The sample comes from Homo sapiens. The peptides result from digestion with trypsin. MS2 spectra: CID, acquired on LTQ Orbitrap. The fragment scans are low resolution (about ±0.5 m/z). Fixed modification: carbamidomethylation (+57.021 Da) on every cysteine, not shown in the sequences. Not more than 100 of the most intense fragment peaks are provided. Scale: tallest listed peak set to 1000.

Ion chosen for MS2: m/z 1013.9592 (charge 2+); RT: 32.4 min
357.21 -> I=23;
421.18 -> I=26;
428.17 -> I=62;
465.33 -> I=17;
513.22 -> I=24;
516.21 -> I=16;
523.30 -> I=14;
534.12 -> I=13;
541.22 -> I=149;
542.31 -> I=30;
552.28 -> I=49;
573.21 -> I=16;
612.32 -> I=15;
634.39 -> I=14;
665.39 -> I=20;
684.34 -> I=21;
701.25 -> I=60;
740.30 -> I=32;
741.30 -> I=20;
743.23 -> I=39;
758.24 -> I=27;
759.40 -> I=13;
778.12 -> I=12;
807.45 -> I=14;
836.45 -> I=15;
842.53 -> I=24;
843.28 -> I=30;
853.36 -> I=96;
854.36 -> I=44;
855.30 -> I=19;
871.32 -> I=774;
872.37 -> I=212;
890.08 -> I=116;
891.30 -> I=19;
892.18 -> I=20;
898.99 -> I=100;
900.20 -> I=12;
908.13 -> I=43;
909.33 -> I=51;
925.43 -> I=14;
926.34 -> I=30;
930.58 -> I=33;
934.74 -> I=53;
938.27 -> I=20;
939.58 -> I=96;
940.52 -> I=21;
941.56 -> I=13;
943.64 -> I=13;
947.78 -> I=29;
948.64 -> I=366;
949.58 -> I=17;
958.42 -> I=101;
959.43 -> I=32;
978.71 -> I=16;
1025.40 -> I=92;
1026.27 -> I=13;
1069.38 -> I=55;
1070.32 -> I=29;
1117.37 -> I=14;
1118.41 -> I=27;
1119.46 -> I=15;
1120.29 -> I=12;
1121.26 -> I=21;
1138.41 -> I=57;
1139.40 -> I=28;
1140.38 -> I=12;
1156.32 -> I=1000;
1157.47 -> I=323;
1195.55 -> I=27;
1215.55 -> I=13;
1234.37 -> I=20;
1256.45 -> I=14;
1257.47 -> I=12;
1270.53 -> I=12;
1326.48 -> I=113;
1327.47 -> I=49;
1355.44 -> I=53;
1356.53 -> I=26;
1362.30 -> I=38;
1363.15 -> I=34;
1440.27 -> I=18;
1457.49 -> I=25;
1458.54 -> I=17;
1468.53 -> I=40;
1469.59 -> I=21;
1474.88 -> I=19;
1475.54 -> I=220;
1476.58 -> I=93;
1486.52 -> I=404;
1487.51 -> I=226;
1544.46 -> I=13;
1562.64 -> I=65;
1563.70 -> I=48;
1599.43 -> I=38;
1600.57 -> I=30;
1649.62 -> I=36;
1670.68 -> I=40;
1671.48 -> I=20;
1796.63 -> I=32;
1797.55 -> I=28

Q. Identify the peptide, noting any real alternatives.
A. DLQAICGISCDELSSM(ox)VL, high, 99%

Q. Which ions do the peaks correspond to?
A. 1156.32 is y_10, 871.32 is b_8, 1486.52 is y_13, 1157.47 is y_10 iso1, 1487.51 is y_13 iso1, 1475.54 is b_13, 872.37 is b_8 iso1, 541.22 is b_5, 1326.48 is y_12, 958.42 is b_9, 853.36 is b_8-H2O, 1476.58 is b_13 iso1, 1562.64 is b_14, 428.17 is b_4, 701.25 is b_6, 1138.41 is y_10-H2O, 1069.38 is y_9, 909.33 is y_8, 552.28 is y_5, 1327.47 is y_12 iso1, 1563.70 is b_14 iso1, 1670.68 is y_15, 1468.53 is y_13-H2O, 1649.62 is b_15, 1796.63 is b_16, 959.43 is b_9 iso1, 740.30 is b_7-H2O, 542.31 is b_5 iso1, 843.28 is a_8, 1070.32 is y_9 iso1, 1139.40 is y_10-H2O iso1, 1797.55 is b_16 iso1, 758.24 is b_7, 1118.41 is b_10, 1457.49 is b_13-H2O, 513.22 is a_5, 357.21 is b_3, 684.34 is b_6-NH3, 1469.59 is y_13-H2O iso1, 665.39 is y_6, 1671.48 is y_15 iso1, 1119.46 is b_10 iso1, 759.40 is b_7 iso1

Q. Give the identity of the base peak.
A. m/z 1156.32 corresponds to y_10, i.e. the last 10 residues (SCDELSSMVL), charge 1+.

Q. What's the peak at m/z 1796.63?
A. m/z 1796.63, ion b_16, the first 16 residues (DLQAICGISCDELSSM), charge 1+.

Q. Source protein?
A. Thrombospondin-1 (THBS1, P07996), residues 265 to 282.